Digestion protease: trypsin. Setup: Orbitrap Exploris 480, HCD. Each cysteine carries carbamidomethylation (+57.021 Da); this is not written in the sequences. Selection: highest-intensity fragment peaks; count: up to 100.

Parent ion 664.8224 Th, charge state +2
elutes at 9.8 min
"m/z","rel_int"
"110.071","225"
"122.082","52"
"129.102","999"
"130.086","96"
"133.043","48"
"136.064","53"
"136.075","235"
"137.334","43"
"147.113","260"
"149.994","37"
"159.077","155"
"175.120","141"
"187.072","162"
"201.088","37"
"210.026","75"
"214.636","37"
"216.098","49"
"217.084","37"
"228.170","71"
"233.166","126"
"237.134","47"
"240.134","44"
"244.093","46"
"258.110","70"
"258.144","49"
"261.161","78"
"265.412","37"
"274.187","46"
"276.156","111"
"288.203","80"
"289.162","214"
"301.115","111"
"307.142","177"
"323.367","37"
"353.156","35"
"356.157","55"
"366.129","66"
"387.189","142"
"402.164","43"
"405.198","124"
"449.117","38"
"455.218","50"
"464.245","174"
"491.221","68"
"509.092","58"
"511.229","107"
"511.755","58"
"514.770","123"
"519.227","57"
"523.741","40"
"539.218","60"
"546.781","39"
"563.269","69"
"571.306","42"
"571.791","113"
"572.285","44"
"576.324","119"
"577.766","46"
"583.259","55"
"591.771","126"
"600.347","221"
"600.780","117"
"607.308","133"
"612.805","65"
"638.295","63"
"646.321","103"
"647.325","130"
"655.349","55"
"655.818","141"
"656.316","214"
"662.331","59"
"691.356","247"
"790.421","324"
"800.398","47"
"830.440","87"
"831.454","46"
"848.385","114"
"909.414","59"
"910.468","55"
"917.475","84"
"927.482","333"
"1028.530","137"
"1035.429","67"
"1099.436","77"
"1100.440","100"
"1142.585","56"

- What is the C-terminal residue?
  K, lysine.

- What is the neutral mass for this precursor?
  Applying (m/z − 1.00728) × 2 yields 1327.630 Da.

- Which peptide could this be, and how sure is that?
  1. DANTHVDRLCK 0.99

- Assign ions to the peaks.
  129.102 y1-H2O
927.482 y7
790.421 y6
147.113 y1
691.356 y5
110.071 imm(H)
656.316 precursor-NH3^2+
307.142 y2
464.245 y7^2+
187.072 b2
159.077 a2
655.818 precursor-H2O^2+
1028.530 y8
607.308 y10^2+
591.771 b10^2+
514.770 y8^2+
576.324 y4
571.791 y9^2+
301.115 b3
511.229 a5
130.086 y1-NH3
563.269 y9-NH3^2+
638.295 b6
539.218 b5
909.414 b8
511.755 b9^2+
1142.585 y9
583.259 b10-NH3^2+
910.468 y7-NH3
455.218 b8^2+
216.098 NT internal
133.043 imm(C(cam))
237.134 HV internal
402.164 b4
353.156 NTH internal